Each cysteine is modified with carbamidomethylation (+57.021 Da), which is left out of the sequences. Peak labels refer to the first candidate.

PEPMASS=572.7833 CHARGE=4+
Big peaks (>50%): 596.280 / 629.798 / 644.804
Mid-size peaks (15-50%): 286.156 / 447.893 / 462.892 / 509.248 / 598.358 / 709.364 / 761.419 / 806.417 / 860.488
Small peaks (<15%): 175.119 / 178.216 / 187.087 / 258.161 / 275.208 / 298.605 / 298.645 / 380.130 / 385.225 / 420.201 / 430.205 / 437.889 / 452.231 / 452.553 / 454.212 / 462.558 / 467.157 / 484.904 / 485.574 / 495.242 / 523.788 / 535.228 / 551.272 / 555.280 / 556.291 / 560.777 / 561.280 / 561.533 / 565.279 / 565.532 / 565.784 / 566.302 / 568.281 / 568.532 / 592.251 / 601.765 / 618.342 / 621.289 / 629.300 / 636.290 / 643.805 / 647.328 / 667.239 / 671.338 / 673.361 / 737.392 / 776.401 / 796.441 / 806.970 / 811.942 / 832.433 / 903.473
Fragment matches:
175.12,y1 +R
452.23,y4 +GGY
509.25,y5 +G
596.28,y6 +S
298.65,y6^2
709.36,y7 +I
806.42,y8 +P
903.47,y9 +P
467.16,b3 +KRE(+52.91)
298.61,b4^2 +E
667.24,b5 +A
644.80,b11^2
430.21,b11^3
462.56,b12^3 +P
636.29,b11-NH3^2
568.28,p-H2O^4
568.53,p-NH3^4
462.89,b12^3+i
Suggested sequence: KREEAPSLRPAPPPISGGGYR with an iron(III) ion in place of three protons (+52.911 Da) (unlocalised)
Confidence: 90%

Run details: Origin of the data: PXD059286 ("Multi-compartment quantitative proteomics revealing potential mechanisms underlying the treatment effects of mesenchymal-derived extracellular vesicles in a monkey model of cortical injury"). The sample is from Macaca mulatta. Conditions of this sample: material: depleted plasma; health: cortical injury of primary motor cortex; time: 14 days after injury (before second infusion). Protein cleavage by trypsin. The fragmentation method was HCD, and the measurements were made on Orbitrap Fusion Lumos.